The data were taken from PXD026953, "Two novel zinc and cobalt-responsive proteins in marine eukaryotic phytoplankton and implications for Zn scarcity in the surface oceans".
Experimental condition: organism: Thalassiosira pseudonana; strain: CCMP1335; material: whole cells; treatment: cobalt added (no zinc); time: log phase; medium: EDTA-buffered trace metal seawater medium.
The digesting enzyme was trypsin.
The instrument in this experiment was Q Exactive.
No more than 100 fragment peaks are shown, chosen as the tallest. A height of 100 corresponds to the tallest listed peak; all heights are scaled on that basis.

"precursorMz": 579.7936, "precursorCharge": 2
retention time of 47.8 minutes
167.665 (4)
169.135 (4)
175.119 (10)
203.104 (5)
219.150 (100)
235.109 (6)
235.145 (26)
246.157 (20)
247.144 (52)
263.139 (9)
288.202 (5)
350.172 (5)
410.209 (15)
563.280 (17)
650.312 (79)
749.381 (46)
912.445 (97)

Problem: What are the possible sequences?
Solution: FVYVSSTEAR
Confidence: 0.99
Not ruled out: none

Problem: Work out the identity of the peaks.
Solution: y_1 175.119, a_2 219.150, VY-CO internal 235.145, y_2 246.157, b_2 247.144, VY internal 263.139, YVS internal 350.172, b_3 410.209, y_5 563.280, y_6 650.312, y_7 749.381, y_8 912.445

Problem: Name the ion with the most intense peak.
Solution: The peak at m/z 219.150 is the ion a_2, which here means the first 2 residues (FV), charge 1+, minus CO.

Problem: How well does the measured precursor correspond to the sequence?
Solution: Error in ppm: +0.8 (calculated m/z 579.7931).

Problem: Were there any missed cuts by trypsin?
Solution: Count: 0.